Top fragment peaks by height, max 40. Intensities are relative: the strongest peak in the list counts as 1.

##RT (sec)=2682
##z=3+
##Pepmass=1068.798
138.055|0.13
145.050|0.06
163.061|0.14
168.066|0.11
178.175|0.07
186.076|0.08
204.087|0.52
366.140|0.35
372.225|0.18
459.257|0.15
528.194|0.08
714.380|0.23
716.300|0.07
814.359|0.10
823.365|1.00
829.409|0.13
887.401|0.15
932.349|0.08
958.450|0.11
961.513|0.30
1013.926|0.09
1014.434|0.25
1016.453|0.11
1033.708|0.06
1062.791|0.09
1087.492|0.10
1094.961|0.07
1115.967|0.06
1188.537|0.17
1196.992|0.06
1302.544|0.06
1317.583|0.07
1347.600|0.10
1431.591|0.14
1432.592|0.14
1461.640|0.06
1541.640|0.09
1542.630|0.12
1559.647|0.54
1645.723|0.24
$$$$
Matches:
1) ELVGDTGSQEGDNEQPSGSETEEDPSASPQK (prob. 90%)
Modifications: none; Chemical formula: C127H198N36O61; Monoisotopic mass: 3203.3498 Da; Backbone bonds with an ion: 13 of 30; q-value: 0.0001; Source protein: Small integral membrane protein 13 (Smim13, E9Q942); Residues: 43-73
Ion assignments: 372.23 y3; 459.26 y4; 714.38 y7; 829.41 y8; 958.45 y9; 1087.49 y10; 1188.54 y11; 1317.58 y12; 1461.64 y14; 1645.72 y16; 823.37 y16^2; 1094.96 y21^2; 1016.45 b10; 1302.54 b13; 1431.59 b14; 1559.65 b15; 814.36 y16-18^2; 1541.64 b15-18; 1542.63 b15-17; 1062.79 parent-18^3; 1432.59 b14 isotope

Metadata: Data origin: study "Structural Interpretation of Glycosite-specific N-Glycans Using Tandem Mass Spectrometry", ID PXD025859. Recorded for this sample: organism: Mus musculus; material: brain; treatment: untreated; extract: MAX glycopeptide enrichment. Cleavage enzyme: trypsin. Acquisition details: instrument Orbitrap Fusion Lumos, fragmentation HCD.